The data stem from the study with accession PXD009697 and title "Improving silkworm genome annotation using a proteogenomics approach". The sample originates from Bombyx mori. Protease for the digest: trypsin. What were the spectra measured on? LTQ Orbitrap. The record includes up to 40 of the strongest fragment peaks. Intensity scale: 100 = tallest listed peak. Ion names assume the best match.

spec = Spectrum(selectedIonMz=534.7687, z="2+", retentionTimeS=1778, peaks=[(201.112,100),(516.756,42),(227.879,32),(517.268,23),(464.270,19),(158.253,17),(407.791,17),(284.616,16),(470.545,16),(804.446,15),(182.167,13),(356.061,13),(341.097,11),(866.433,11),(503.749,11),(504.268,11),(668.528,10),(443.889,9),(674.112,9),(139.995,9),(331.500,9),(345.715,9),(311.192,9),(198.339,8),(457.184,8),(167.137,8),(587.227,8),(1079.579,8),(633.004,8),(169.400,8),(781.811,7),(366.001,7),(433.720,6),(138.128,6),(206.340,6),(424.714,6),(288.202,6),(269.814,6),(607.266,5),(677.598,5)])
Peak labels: no assignments
What it could be: unidentified